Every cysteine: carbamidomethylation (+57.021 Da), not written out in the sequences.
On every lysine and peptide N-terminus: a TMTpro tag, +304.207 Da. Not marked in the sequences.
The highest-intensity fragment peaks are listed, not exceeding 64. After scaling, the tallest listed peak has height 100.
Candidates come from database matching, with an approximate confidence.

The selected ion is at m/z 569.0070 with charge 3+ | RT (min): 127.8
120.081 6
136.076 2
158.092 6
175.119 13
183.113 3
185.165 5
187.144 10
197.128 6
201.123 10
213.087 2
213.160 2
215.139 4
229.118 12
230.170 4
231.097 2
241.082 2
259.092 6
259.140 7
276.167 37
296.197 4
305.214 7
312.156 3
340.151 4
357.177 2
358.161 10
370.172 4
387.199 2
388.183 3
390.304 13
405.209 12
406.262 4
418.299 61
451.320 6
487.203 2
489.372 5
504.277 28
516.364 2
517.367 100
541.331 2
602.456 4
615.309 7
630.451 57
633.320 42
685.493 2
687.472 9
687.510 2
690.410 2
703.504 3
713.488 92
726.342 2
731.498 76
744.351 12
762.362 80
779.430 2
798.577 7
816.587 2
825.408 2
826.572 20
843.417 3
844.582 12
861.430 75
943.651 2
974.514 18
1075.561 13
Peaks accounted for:
158.09	y1-NH3
175.12	y1
185.17	int(VI-CO)
187.14	int(IT-CO)
197.13	int(IT-H2O)
201.12	int(VE-CO)
213.09	int(ET-H2O)
213.16	int(VI)
215.14	int(IT)
229.12	int(VE)
231.10	int(ET)
241.08	int(EE-H2O)
259.09	int(EE)
259.14	y2-NH3
276.17	y2
305.21	cleaved tag
340.15	int(VEE-H2O)
358.16	int(VEE)
387.20	y3-H2O
388.18	y3-NH3
390.30	a1
405.21	y3
418.30	b1
487.20	int(EEVE)
489.37	a2
504.28	y4
517.37	b2
602.46	a3
615.31	y5-H2O
630.45	b3
633.32	y5
703.50	a4
713.49	b4-H2O
731.50	b4
744.35	y6-H2O
762.36	y6
816.59	a5
826.57	b5-H2O
843.42	y7-H2O
844.58	b5
861.43	y7
943.65	b6
974.51	y8
1075.56	y9
First choice: IVITIVEEVETR (near certain)
Modifications: only the fixed ones | Molecular formula: C70[13C]7H134N16[15N]2O24 | Calculated mass: 1703.9994 Da | Share of listed intensity explained: 93% | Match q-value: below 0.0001 | From protein: Plectin (Plec, Q9QXS1) | Residues: 3431-3442 | Protein's organism: Mus musculus | Measured neutral mass: 1703.999 Da

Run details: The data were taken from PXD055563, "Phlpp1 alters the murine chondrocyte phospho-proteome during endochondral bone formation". Organism: Mus musculus. Sample conditions: material: chondrocytes; extract: total protein (unenriched); fraction: 06. Digestion enzyme: trypsin. Data were collected on Orbitrap Fusion Lumos.